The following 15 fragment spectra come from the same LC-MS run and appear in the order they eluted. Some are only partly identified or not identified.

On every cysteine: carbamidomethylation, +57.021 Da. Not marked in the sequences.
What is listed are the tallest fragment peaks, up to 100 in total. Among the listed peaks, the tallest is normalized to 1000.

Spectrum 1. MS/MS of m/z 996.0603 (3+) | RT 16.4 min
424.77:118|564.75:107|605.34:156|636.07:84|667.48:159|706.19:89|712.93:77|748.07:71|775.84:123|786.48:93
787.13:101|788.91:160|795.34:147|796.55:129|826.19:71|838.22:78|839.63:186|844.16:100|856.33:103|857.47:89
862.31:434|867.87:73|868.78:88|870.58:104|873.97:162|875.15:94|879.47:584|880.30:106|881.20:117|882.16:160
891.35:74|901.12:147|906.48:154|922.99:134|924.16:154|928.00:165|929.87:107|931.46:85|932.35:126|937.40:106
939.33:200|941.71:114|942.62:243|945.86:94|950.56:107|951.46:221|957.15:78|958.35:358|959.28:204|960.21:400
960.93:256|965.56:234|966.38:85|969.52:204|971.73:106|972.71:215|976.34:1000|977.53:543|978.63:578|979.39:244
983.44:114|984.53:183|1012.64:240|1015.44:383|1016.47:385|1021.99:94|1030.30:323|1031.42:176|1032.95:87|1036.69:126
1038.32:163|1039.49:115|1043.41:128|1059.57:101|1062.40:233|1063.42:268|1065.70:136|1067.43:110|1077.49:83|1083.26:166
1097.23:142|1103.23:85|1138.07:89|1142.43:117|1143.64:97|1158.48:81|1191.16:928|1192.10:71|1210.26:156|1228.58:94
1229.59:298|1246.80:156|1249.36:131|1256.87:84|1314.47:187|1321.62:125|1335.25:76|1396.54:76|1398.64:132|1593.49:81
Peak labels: 826.19 is y7, 795.34 is y15++, 879.47 is y17++ +PA, 929.87 is y18++ +T, 978.63 is y19++ +P, 1062.40 is y21++ +PA, 1142.43 is y22++ +C, 1191.16 is y23++ +P, 605.34 is b7, 862.31 is b9 +PC, 1030.30 is b11 +PA, 1228.58 is b13 +PT, 1396.54 is b15 +PA, 957.15 is b21++, 844.16 is b9-H2O, 1031.42 is b11 isotope
Best candidate: GSSQSSAPCPAPTPAPASSSSSCCGGGCCR picked at isotope +1
Posterior probability: 90%
PTMs: only the fixed ones
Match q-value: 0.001
From protein: Cysteine-rich C-terminal 1 (Crct1, Q6PAI5)
Position in protein: 12-41

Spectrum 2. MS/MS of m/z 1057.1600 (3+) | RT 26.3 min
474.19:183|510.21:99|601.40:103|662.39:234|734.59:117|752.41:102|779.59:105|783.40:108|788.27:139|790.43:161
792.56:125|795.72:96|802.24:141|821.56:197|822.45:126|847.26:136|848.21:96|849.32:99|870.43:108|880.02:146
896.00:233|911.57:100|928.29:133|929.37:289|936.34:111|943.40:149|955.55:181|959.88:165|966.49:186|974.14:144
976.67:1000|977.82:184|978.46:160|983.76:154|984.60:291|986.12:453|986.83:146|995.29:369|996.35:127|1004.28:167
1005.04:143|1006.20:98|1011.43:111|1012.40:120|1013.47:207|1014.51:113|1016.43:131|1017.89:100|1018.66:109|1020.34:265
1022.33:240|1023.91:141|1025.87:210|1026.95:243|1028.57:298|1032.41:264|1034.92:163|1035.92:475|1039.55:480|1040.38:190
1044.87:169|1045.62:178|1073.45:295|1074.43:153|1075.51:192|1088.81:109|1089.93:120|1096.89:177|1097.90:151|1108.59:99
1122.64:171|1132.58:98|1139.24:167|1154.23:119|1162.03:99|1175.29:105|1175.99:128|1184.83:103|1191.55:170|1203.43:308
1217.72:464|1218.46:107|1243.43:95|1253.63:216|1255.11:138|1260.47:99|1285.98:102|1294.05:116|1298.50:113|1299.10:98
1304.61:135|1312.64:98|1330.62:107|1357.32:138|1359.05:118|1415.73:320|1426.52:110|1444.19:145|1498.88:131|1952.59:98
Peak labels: 474.19 is y4, 662.39 is y6 +GM, 790.43 is y7 +Q, 1073.45 is y10 +P[+15.9949]GL, 1304.61 is y13 +SGS, 955.55 is y20++, 1330.62 is y29++, 1415.73 is y31++ +P[+15.9949]G, 976.67 is y32+++ +P, 510.21 is b7, 978.46 is b12, 1132.58 is b14 +GP, 1203.43 is b15 +A, 1096.89 is y24++ or b27-H2O++, 1217.72 is y12 or y27++, 1074.43 is y10 isotope
Best candidate: GGAGPP[+15.9949]GPEGGKGPAGPP[+15.9949]GPP[+15.9949]GASGSP[+15.9949]GLQGMP[+15.9949]GER
Posterior probability: 35%
Not ruled out: anything else (65%)

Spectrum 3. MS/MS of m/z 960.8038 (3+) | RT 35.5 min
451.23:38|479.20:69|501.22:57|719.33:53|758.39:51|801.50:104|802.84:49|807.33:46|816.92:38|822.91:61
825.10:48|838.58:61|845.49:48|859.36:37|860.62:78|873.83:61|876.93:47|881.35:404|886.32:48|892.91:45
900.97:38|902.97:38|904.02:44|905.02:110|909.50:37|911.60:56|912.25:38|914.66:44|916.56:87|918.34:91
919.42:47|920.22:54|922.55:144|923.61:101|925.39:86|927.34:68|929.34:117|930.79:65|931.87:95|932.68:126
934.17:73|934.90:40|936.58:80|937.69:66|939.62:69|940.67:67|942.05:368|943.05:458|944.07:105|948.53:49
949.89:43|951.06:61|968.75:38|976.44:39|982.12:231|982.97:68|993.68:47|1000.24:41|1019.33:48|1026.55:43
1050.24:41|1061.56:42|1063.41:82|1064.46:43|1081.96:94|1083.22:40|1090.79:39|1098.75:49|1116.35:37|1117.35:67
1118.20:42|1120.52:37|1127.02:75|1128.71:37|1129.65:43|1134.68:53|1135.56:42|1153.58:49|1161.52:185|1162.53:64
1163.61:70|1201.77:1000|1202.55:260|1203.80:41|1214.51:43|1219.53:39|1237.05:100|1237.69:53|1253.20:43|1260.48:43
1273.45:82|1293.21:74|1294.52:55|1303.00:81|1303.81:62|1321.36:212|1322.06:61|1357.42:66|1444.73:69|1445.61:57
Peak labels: 976.44 is y9, 1063.41 is y10 +S, 1134.68 is y11 +A, 1444.73 is y15, 1081.96 is y22++, 1201.77 is y25++ +PAA, 1237.05 is y26++ +A, 1321.36 is y28++ +PA, 479.20 is b6, 1303.00 is b29++, 922.55 is y19++ or b11-H2O, 1064.46 is y10 isotope, 1135.56 is y11 isotope, 1445.61 is y15 isotope
Best candidate: APAPAAPAAAEPQAEAPAAAASSEQSVAVKE plus a sodium ion in place of a proton (+21.982 Da), site not determined
Posterior probability: 40%
Not ruled out: anything else (60%)

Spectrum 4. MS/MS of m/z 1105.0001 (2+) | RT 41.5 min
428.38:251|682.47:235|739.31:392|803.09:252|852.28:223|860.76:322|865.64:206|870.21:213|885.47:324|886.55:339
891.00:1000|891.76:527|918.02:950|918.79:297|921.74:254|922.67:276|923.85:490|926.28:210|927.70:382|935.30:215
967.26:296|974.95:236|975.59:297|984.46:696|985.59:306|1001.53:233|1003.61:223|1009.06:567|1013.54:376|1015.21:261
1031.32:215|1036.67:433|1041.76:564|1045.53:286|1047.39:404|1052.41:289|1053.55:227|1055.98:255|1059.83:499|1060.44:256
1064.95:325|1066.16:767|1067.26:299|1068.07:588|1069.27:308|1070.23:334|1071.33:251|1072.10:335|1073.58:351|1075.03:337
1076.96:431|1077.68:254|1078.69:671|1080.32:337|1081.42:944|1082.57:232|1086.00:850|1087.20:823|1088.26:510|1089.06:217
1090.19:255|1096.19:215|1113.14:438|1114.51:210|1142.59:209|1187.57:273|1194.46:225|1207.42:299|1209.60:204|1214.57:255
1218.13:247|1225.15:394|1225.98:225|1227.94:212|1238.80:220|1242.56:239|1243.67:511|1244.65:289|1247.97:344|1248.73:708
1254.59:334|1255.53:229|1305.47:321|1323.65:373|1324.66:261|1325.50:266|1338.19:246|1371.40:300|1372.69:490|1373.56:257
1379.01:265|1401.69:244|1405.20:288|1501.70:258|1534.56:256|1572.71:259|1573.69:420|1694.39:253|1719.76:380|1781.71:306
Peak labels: 886.55 is y7, 1114.51 is y9 +EV, 1243.67 is y10 +E, 1372.69 is y11 +E, 1501.70 is y12 +E, 1572.71 is y13 +A, 1719.76 is y14 +F, 918.02 is y15++ +D, 975.59 is y16++ +D, 1323.65 is b11, 1207.42 is b10-NH3, 1096.19 is precursor-H2O++, 1244.65 is y10 isotope, 1324.66 is b11 isotope, 1373.56 is y11 isotope
Best candidate: MKDDFAEEEEVQ[+0.9840]SFGYKR
Posterior probability: 60%
Not ruled out: MKDDFAEEEEVQSFGYKR picked at isotope +1 (10%); anything else (30%)

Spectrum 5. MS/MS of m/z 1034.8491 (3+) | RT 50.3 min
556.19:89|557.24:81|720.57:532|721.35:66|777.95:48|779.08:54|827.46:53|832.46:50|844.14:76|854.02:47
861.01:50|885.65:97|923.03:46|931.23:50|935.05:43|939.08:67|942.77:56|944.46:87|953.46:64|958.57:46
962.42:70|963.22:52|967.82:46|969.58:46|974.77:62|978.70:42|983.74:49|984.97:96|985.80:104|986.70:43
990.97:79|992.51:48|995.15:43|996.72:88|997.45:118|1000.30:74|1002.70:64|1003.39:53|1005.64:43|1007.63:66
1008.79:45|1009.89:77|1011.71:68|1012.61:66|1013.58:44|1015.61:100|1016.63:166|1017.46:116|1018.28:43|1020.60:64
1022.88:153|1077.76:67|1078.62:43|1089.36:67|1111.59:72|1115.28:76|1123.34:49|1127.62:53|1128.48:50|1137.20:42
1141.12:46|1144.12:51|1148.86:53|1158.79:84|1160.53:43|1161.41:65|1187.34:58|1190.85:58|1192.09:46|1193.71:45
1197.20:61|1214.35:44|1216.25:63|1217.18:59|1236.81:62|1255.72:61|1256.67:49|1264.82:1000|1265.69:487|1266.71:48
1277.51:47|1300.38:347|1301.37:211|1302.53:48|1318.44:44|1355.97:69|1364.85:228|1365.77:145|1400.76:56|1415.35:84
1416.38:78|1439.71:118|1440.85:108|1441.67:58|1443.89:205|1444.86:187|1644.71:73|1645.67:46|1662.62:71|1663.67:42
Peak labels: 1127.62 is y9, 1439.71 is y12 +PKS, 720.57 is y12++, 827.46 is y14++ +VD, 984.97 is y17++ +TVD, 1020.60 is y18++ +A, 1158.79 is y20++ +YL, 1264.82 is y22++ +PD, 1300.38 is y23++ +A, 1364.85 is y24++ +E, 1415.35 is y25++ +T, 1443.89 is y26++ +G, 996.72 is y27+++ +T, 1662.62 is b16, 944.46 is b18++ +PK, 556.19 is b6-H2O, 1440.85 is y12 isotope, 1663.67 is b16 isotope
Best candidate: NTGTEAPDYLATVDVDPKSPQYSQVIHR picked at isotope +1
Posterior probability: 99%
PTMs: none
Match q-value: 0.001

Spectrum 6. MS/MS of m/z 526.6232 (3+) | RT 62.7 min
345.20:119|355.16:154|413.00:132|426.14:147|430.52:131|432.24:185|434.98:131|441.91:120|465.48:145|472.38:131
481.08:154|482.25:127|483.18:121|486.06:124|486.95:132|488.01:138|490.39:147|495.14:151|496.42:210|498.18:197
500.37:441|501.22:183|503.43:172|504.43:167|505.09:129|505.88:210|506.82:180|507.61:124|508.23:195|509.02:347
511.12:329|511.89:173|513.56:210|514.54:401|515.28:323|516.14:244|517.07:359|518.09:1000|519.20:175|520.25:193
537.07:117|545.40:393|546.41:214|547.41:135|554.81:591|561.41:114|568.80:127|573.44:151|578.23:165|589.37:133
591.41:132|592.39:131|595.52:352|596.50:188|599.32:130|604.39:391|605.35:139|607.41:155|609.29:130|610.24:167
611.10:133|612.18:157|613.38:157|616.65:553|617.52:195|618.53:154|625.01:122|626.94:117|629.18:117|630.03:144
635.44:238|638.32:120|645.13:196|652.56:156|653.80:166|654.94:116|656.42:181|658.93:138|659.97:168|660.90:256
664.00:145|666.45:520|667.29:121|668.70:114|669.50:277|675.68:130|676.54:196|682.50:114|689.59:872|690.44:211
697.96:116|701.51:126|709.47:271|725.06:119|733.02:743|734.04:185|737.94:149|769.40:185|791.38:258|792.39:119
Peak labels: 345.20 is y3 +GLR, 432.24 is y4 +S, 595.52 is y5 +Y, 709.47 is y6 +N, 769.40 is b7, 616.65 is b11++
Best candidate: LLQMPSVVNYSGLR picked at isotope +1
Posterior probability: 60%
Not ruled out: anything else (40%)

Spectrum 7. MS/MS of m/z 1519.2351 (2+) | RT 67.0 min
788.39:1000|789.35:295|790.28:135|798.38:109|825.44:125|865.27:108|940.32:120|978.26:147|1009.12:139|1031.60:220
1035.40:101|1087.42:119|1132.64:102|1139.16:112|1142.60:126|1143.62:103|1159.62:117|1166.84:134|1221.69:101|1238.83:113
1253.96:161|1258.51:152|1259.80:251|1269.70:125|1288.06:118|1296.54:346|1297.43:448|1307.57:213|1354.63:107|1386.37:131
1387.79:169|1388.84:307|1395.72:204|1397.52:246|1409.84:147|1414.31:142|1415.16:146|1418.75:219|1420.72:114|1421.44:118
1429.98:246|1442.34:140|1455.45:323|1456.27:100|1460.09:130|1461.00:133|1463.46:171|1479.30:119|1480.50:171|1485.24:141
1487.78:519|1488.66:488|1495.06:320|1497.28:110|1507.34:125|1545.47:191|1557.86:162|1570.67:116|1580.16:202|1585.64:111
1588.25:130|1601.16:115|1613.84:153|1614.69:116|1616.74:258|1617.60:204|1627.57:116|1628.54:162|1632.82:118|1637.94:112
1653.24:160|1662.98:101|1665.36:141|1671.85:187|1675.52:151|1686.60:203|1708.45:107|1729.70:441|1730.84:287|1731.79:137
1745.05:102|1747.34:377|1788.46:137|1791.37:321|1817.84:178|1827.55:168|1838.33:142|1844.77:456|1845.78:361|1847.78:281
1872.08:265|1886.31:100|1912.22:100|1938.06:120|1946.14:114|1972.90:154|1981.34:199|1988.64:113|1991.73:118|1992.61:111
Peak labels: 788.39 is y7, 1031.60 is y9 +QD, 1159.62 is y10 +Q, 1258.51 is y11 +V, 1487.78 is y13 +TQ, 1616.74 is y14 +E, 1729.70 is y15 +I, 1844.77 is y16 +D, 1972.90 is y17 +K, 1296.54 is y22++, 1418.75 is y24++ +ED, 1307.57 is b11, 1420.72 is b12 +I, 1632.82 is b14-H2O, 789.35 is y7 isotope, 1488.66 is y13 isotope, 1617.60 is y14 isotope, 1730.84 is y15 isotope, 1845.78 is y16 isotope
Best candidate: TVEDYQTLNKDIETQVQQDGLWEAGR picked at isotope +1
Posterior probability: 99%
PTMs: none
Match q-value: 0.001
From protein: GDH/6PGL endoplasmic bifunctional protein (H6pd, Q8CFX1)
Position in protein: 110-135

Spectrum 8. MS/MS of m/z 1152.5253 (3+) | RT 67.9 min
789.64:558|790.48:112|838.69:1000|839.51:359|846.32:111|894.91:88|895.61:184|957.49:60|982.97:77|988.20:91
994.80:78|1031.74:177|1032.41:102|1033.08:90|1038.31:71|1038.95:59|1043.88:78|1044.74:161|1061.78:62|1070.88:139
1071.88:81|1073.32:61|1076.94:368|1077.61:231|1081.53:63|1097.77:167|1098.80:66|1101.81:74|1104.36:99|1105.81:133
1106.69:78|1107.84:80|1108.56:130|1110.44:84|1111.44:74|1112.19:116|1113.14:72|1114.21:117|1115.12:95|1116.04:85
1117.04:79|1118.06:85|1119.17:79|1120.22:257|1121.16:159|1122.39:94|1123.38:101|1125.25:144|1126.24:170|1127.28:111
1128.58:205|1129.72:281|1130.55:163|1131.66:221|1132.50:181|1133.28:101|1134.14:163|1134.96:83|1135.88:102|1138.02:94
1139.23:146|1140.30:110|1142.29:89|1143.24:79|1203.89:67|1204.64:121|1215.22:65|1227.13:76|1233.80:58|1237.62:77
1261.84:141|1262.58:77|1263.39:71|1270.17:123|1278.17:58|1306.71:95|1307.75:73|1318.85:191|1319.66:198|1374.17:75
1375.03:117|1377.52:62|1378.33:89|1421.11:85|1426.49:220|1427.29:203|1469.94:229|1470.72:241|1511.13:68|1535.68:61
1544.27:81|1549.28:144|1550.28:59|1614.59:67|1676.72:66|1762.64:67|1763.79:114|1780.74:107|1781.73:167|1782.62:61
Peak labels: 838.69 is y14++, 894.91 is y15++ +I, 988.20 is y16++ +W, 1031.74 is y17++ +S, 1261.84 is y21++, 1318.85 is y22++ +N, 1426.49 is y24++ +SQ, 1469.94 is y25++ +S, 1033.08 is y27+++ +GT, 1076.94 is y28+++ +M, 1780.74 is b16, 789.64 is y14-H3PO4++, 1032.41 is b10-NH3, 1120.22 is precursor-H3PO4+++
Best candidate: VEMGTSSQNDVDMSWIPQETLNQINKAS[+79.9663]PR
Posterior probability: 90%
Not ruled out: VEMGTSSQNDVDMSWIPQET[+79.9663]LNQINKASPR (5%)
PTMs: phosphorylation on S28
Precursor error: +0.2 ppm
From protein: Translocon-associated protein subunit alpha (Ssr1, Q9CY50)
Position in protein: 241-270

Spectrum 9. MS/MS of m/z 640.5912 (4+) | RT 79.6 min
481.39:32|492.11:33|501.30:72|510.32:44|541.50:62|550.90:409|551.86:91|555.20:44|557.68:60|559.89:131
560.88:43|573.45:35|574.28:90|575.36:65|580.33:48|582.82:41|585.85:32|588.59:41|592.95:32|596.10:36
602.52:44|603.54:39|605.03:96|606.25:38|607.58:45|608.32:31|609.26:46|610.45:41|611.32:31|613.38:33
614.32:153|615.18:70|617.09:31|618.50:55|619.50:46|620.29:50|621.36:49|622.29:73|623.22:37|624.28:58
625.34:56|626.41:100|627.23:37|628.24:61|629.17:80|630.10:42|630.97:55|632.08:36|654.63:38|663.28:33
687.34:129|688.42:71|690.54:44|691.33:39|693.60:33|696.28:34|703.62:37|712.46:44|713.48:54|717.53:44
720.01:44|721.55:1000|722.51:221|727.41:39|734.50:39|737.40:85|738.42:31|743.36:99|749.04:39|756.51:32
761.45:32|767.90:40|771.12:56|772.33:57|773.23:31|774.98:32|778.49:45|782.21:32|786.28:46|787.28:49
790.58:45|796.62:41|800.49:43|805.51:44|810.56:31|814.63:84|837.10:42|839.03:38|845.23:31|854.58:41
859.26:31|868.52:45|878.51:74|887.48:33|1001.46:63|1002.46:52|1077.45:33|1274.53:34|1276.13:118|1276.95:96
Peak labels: 574.28 is y5, 687.34 is y6 +L, 800.49 is y7 +I, 887.48 is y8 +S, 721.55 is y13++, 814.63 is y15++ +SV, 620.29 is b6, 559.89 is b11++, 550.90 is b11-H2O++, 688.42 is y6 isotope
Best candidate: TATFAQALQSVPETQVSILDNGLR
Posterior probability: 99%
PTMs: none
Precursor error: +0.6 ppm
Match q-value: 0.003
From protein: Cytochrome b-c1 complex subunit 1, mitochondrial (Uqcrc1, Q9CZ13)
Position in protein: 35-58
Cleavage: one end was not made by the enzyme

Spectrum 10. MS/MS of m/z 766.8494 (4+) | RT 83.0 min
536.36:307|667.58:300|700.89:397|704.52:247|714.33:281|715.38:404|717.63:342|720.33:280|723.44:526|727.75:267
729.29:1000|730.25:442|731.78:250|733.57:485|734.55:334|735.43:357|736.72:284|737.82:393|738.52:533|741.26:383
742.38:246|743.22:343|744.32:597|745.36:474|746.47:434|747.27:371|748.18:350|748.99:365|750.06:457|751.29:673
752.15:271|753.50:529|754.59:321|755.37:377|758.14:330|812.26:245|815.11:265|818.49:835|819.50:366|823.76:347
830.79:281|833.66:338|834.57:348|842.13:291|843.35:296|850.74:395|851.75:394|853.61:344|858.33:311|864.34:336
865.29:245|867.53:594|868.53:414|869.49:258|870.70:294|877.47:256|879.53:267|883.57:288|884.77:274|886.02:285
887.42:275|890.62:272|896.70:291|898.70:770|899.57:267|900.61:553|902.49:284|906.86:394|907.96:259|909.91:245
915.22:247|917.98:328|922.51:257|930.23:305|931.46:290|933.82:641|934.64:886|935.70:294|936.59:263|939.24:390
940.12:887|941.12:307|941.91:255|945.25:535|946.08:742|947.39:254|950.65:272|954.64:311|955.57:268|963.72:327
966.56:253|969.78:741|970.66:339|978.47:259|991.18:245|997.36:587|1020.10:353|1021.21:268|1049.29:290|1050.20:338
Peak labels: 867.53 is y7, 733.57 is y13++, 818.49 is y15++ +LG, 898.70 is y16++ +C, 1020.10 is y18++ +NE, 950.65 is b17++, 868.53 is y7 isotope
Best candidate: TEQDGHDIENECLGMAVLAISHYAMMK picked at isotope +1
Posterior probability: 70%
Not ruled out: anything else (30%)

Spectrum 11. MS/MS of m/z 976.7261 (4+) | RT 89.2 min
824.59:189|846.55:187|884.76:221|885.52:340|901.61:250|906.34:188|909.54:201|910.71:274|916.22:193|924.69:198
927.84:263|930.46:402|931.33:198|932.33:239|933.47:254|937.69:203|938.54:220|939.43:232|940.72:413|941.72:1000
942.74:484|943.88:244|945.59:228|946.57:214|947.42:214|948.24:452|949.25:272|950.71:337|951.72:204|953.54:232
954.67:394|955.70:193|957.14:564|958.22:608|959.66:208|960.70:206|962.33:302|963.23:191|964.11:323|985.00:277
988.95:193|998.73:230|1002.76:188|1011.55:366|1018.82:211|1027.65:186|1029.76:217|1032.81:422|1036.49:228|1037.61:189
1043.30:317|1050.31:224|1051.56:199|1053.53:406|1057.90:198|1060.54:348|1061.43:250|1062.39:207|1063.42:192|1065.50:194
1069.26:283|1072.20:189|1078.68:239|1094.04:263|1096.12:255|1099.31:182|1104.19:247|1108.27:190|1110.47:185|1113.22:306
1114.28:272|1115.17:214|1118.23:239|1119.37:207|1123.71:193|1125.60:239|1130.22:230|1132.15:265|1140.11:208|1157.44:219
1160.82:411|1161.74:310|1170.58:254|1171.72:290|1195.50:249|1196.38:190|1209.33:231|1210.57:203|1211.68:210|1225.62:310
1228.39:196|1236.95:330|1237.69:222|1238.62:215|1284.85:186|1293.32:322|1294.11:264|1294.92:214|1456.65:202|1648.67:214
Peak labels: 1060.54 is y11, 909.54 is b9, 1104.19 is b23++, 1160.82 is b24++ +L, 1209.33 is b25++ +P, 1061.43 is y11 isotope
Best candidate: SGLPAPWLSLSGDDSGDLLPGGNLPPEAEPQGANAFPATS picked at isotope +1
Posterior probability: 60%
Not ruled out: anything else (40%)

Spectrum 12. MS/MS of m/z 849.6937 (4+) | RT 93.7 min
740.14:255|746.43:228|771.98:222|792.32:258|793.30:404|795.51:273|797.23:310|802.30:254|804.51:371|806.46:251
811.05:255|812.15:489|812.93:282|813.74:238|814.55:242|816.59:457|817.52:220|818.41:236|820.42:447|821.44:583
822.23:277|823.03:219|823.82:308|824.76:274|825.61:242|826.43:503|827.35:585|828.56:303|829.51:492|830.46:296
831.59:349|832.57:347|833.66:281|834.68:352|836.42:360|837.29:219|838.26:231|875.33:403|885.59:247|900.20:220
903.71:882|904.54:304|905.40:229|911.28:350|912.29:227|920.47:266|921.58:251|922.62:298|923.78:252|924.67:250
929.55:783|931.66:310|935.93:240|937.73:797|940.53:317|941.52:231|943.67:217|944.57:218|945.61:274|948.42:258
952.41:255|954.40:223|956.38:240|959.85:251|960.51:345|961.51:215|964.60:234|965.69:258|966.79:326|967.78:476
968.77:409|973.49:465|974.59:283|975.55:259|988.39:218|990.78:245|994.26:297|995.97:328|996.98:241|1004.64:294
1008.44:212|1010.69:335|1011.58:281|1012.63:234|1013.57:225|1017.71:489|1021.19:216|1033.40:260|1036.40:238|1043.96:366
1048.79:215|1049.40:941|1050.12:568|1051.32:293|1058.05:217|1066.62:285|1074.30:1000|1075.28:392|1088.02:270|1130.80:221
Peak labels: 952.41 is y7, 903.71 is y15++, 1074.30 is y18++ +NNI, 1130.80 is y19++ +L, 920.47 is b7
Best candidate: LHDLMYFNTLNNIDVIKDAIVESIEYRR picked at isotope +1
Posterior probability: 65%
Not ruled out: anything else (35%)

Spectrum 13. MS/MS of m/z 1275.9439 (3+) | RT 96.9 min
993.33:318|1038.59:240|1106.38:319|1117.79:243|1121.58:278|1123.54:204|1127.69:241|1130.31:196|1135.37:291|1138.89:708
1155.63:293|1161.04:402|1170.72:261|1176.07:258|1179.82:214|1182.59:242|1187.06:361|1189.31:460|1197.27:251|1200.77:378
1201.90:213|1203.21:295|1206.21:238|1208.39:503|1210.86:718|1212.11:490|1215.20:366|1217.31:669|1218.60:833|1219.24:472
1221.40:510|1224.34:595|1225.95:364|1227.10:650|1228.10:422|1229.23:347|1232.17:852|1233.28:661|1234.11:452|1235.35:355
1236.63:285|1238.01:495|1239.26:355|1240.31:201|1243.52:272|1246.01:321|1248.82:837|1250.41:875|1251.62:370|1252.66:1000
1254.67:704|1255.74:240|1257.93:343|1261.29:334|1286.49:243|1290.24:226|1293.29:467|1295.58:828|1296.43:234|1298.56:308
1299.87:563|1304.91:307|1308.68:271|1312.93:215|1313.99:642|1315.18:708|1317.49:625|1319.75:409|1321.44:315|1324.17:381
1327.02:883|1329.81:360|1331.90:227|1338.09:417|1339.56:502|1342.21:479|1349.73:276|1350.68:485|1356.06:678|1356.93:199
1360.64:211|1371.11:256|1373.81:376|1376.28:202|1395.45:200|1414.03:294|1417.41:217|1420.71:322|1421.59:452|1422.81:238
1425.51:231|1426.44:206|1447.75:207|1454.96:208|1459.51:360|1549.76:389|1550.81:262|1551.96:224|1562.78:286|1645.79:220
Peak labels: 993.33 is y8, 1121.58 is y9 +Q, 1349.73 is y11 +VE, 1420.71 is y12 +A, 1549.76 is y13 +E, 1187.06 is y20++, 1417.41 is y23++ +HYC, 1203.21 is b21++, 1550.81 is y13 isotope
Best candidate: ATPPQIVNGNHYCGDYELFVEAVEQDTLQEFLK picked at isotope +1
Posterior probability: 30%
Not ruled out: anything else (70%)

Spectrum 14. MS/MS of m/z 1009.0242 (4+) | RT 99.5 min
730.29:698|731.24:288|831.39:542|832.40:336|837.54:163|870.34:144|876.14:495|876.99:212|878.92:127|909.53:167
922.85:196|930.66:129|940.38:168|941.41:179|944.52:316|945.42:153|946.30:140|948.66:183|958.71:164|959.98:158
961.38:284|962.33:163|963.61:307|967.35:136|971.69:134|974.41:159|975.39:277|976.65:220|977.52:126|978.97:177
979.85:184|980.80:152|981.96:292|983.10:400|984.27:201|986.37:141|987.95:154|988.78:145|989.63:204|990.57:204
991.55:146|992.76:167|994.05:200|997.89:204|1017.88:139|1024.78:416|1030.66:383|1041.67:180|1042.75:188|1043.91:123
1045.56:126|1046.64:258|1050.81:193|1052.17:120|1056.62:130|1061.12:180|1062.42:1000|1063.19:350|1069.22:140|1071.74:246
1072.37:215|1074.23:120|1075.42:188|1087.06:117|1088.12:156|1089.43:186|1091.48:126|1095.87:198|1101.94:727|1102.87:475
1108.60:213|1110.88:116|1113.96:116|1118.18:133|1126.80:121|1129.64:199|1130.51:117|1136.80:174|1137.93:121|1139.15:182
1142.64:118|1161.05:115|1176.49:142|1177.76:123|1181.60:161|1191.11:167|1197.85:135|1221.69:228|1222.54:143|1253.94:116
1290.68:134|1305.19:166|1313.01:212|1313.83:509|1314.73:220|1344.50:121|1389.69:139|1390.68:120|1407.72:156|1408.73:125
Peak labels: 730.29 is y6, 831.39 is y7 +T, 944.52 is y8 +L, 1045.56 is y9 +T, 1071.74 is y20++, 876.14 is y24+++, 1024.78 is y28+++, 1108.60 is b10, 1221.69 is b11 +L, 1407.72 is b13 +SV, 1091.48 is b10-NH3, 1290.68 is b12-H2O, 1389.69 is b13-H2O, 731.24 is y6 isotope, 832.40 is y7 isotope, 945.42 is y8 isotope, 1222.54 is b11 isotope, 1408.73 is b13 isotope
Best candidate: GLYGINEDVFLSVPCILGQNGISDVVKVTLTPEEEAR picked at isotope +1
Posterior probability: 85%
Not ruled out: anything else (15%)
PTMs: only the fixed ones
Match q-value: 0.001
From protein: L-lactate dehydrogenase A chain (Ldha, P06151)
Position in protein: 279-315

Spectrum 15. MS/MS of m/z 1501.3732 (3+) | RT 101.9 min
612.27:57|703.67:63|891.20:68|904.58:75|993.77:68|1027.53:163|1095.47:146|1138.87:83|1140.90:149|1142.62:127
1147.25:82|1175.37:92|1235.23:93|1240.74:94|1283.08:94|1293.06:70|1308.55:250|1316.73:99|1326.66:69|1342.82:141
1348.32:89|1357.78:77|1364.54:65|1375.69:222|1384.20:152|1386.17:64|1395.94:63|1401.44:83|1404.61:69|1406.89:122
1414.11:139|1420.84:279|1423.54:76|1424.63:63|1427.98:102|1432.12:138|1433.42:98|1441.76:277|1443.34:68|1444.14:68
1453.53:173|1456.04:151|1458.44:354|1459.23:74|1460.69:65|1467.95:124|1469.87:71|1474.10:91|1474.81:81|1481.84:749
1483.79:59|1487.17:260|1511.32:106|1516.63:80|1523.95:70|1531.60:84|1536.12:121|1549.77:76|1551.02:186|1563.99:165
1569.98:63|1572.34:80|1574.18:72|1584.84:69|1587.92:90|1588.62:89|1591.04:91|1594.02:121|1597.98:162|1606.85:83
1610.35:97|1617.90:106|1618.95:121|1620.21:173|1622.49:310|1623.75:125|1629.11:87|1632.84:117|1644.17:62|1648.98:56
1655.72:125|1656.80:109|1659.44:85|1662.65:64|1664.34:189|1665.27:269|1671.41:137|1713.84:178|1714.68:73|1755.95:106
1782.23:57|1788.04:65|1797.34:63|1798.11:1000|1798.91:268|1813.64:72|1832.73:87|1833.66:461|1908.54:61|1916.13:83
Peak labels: 1027.53 is y17++, 1591.04 is y27++, 1664.34 is y28++ +F, 1713.84 is y29++ +V, 1798.11 is y31++ +PA, 1833.66 is y32++ +A, 1175.37 is b11, 1516.63 is y12-H2O
Best candidate: NSIDDEYAPAVFQLNQLLWGSSPSGFMQ[+0.9840]WRPVAFSEEER
Posterior probability: 30%
Not ruled out: anything else (70%)

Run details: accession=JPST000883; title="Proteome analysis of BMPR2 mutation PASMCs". This one is from Mus musculus. Experimental condition: material: pulmonary artery smooth muscle cells; treatment: hypoxia. The digesting enzyme was trypsin. The experiment used Orbitrap Fusion ETD as its mass spectrometer. Low-resolution MS/MS; allow 0.5 m/z on fragment masses.